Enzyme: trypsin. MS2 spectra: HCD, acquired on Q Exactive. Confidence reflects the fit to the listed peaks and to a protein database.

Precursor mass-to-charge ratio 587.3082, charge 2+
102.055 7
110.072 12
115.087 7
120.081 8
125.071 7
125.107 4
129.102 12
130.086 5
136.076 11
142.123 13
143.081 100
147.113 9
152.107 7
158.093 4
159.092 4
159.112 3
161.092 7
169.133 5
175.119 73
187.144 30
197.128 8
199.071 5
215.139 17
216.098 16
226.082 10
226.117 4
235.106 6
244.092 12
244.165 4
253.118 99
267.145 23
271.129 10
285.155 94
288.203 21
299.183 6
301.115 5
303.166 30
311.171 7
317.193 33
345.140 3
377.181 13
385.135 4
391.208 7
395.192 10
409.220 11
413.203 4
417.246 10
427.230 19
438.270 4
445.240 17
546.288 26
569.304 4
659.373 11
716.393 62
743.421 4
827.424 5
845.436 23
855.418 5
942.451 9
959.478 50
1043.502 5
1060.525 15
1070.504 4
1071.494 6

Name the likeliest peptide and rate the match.
1) LTNEGIEELR: confident, 99%

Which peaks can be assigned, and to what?
| m/z | ion |
|---|---|
| 175.119 | y1 |
| 716.393 | y6 |
| 959.478 | y8 |
| 187.144 | a2 |
| 546.288 | y4 |
| 845.436 | y7 |
| 288.203 | y2 |
| 215.139 | b2 |
| 1060.525 | y9 |
| 659.373 | y5 |
| 417.246 | y3 |
| 942.451 | y8-NH3 |
| 197.128 | b2-H2O |
| 311.171 | b3-H2O |
| 102.055 | E immonium |
| 1043.502 | y9-NH3 |
| 827.424 | y7-H2O |
| 301.115 | NEG internal |
| 158.093 | y1-NH3 |
| 345.140 | TNE internal |

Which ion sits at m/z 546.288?
The identity of the m/z 546.288 peak is y4: the last 4 residues (EELR), charge 1+.